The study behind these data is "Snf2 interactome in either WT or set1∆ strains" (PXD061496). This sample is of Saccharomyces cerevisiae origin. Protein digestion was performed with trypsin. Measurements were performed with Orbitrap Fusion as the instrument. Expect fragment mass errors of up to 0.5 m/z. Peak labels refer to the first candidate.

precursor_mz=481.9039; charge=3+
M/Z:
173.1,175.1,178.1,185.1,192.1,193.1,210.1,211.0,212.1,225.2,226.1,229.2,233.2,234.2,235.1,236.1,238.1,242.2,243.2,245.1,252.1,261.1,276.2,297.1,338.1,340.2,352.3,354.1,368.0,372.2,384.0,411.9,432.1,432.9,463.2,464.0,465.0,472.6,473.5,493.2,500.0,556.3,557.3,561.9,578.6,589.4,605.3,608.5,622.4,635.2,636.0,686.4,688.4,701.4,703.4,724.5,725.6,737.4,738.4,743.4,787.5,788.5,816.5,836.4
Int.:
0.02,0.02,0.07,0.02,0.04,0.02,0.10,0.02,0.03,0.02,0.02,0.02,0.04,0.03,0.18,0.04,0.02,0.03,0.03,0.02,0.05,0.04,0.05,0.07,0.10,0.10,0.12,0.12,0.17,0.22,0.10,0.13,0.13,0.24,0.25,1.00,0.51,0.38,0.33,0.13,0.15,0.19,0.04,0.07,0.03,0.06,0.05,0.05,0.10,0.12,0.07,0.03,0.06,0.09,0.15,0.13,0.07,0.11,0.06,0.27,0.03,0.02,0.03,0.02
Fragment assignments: [(175.1, "y1 +R"), (493.2, "y4 +GFN"), (622.4, "y5 +E"), (737.4, "y6 +D"), (836.4, "y7 +V"), (608.5, "b5"), (354.1, "b6^2 +V"), (411.9, "b7^2 +D"), (635.2, "b11^2"), (605.3, "y5-NH3"), (352.3, "a3"), (738.4, "y6 M+1")]
Leading candidate: NKHDLVDEGFNR, 0.90
PTMs: none | Theoretical neutral mass: 1442.6902 Da | Precursor mass error: -0.3 ppm | Share of listed intensity explained: 15% | Bonds covered: 5 of 11 | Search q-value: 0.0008 | Protein: 27S pre-rRNA (guanosine(2922)-2'-O)-methyltransferase (SPB1, P25582) | Organism: Saccharomyces cerevisiae | Precursor neutral mass: 1442.690 Da | Stretches of unproven order: N1-L5, G9-N11